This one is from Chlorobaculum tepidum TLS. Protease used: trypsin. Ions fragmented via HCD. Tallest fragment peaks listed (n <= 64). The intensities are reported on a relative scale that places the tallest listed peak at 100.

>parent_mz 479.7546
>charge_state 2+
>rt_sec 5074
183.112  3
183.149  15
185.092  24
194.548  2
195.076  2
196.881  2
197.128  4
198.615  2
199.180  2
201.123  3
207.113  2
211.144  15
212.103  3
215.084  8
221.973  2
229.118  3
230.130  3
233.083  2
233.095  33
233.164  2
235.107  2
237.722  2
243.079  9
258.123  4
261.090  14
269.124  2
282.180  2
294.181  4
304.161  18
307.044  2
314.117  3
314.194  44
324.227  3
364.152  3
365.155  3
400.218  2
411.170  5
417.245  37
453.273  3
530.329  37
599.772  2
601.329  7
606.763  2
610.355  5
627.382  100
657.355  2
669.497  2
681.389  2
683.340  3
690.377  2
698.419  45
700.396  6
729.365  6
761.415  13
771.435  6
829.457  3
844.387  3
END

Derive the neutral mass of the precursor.
The expression (m/z − 1.00728) × 2 evaluates to 957.495 Da.

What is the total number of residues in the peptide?
Its length is 8 residues.

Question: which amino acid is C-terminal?
Arginine, written R.

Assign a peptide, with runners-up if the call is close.
EMAPLIER
Probability correct: 0.99

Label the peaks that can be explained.
y2 at 304.161, y3 at 417.245, y4 at 530.329, y5 at 627.382, y5++ at 314.194, y6 at 698.419, y7 at 829.457, b2 at 261.090, y3-NH3 at 400.218, y5-NH3 at 610.355, y6-NH3 at 681.389, b2-H2O at 243.079, b3-H2O at 314.117, b4-H2O at 411.170, a2 at 233.095, internal-PL-CO at 183.149, internal-PL at 211.144, internal-APL at 282.180, internal-PLI at 324.227, internal-PLIE at 453.273

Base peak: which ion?
The identity of the m/z 627.382 peak is y5: the last 5 residues (PLIER), charge 1+.

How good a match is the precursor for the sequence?
With a calculated m/z of 479.7550, the error comes to -0.7 ppm.